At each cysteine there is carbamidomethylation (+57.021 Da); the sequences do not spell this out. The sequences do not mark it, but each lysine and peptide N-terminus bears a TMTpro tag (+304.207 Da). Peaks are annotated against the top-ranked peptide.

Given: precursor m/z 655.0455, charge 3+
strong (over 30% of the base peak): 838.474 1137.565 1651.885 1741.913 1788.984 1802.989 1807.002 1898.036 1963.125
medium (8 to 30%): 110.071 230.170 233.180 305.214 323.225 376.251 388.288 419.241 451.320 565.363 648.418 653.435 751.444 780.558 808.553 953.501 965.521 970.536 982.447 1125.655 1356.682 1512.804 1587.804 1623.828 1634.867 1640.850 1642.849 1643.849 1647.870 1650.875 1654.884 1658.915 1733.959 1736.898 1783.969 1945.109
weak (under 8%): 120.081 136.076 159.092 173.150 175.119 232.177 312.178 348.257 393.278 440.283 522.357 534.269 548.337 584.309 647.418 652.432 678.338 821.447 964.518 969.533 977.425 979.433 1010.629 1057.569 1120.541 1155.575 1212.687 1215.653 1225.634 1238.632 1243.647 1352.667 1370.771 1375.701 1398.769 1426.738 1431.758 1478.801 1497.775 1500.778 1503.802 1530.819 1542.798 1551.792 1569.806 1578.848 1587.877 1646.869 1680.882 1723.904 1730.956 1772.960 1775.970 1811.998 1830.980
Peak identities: 451.32 = y1 +K; 565.36 = y2 +N; 751.44 = y3 +W; 838.47 = y4 +S; 953.50 = y5 +D; 1155.58 = y6 +W[Oxidation]; 1587.88 = y7 +K; 376.25 = b1 +A; 808.55 = b2 +K; 1010.63 = b3 +W[Oxidation]; 1125.66 = b4 +D; 1212.69 = b5 +S; 1398.77 = b6 +W; 1512.80 = b7 +N; 548.34 = y2-NH3; 821.45 = y4-NH3; 1137.57 = y6-H2O; 348.26 = a1; 780.56 = a2; 1370.77 = a6; 1963.13 = parent; 159.09 = immonium W; 305.21 = tag ion
Best match: AKW[Oxidation]DSWNK
Certainty: probable
Formula: C72[13C]21H142N16[15N]6O23 | Monoisotopic mass: 1962.1145 Da | Mass error: +0.1 ppm | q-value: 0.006 | Neutral mass: 1962.115 Da

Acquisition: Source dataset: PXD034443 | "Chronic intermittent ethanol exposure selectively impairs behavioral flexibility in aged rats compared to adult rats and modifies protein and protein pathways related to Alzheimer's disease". The origin of the sample is Rattus norvegicus. Proteins were cut into peptides with trypsin. The experiment used Q Exactive HF as its mass spectrometer.